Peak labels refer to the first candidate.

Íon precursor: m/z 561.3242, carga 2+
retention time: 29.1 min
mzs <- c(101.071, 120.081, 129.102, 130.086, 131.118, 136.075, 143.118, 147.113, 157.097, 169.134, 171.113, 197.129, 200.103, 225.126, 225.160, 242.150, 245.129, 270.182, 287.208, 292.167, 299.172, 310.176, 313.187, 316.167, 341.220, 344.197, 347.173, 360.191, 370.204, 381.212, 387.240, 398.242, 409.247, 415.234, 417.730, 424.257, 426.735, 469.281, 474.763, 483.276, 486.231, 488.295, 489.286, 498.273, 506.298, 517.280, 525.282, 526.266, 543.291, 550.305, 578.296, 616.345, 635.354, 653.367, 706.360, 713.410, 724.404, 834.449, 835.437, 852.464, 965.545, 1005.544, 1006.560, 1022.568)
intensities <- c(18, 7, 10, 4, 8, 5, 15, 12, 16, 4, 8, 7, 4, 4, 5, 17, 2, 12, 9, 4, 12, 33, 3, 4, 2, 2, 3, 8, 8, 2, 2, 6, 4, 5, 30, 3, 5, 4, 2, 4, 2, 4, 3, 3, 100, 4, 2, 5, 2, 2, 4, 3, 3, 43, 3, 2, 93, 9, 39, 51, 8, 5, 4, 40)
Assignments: {"y1+ +K": 147.113, "y2+ +Y": 310.176, "y3+ +V": 409.247, "y4+ +P": 506.298, "y5+ +F": 653.367, "y6+ +A": 724.404, "y7+ +Q": 852.464, "y7++": 426.735, "y8+ +L": 965.545, "y8++": 483.276, "y9+ +G": 1022.568, "b2+ +VG": 157.097, "b3+ +L": 270.182, "b4+ +Q": 398.242, "b5+ +A": 469.281, "b6+ +F": 616.345, "y1-NH3+": 130.086, "y2-H2O+": 292.167, "y7-NH3+": 835.437, "y8-NH3++": 474.763, "y9-NH3+": 1005.544, "b4-NH3+": 381.212, "a2+": 129.102, "internal GL-CO": 143.118, "internal PV-CO": 169.134, "internal GL": 171.113, "internal PV": 197.129, "internal QA": 200.103, "internal LQ": 242.150, "internal FP": 245.129, "internal GLQ": 299.172, "internal LQA": 313.187, "internal AFP": 316.167, "internal FPV": 344.197, "internal QAF": 347.173, "internal PVY": 360.191, "internal AFPV": 415.234, "imm(Q)": 101.071, "imm(F)": 120.081, "imm(Y)": 136.075}
Peptide call: VGLQAFPVYK
Certainty: near certain
Other candidates: none
Chemical formula: C55H84N12O13
Backbone bonds with an ion: 9 of 9
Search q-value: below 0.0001
Source protein: Large ribosomal subunit protein uL3 (rpl3, Q6LX10)
Taxon: Methanococcus maripaludis
Order taken from the database: none

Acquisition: Organisms in this study: Nitratidesulfovibrio vulgaris str. Hildenborough and Methanococcus maripaludis S2. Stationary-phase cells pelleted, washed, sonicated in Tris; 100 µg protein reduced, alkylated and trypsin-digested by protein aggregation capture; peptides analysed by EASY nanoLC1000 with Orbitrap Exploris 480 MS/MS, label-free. Sample conditions: treatment: monoculture; material: whole cells; medium: CCMA medium, anaerobic, 37 °C; time: stationary phase. Enzymatic digestion was performed using trypsin. Peptides were fragmented with HCD and the spectra were recorded on Orbitrap Exploris 480.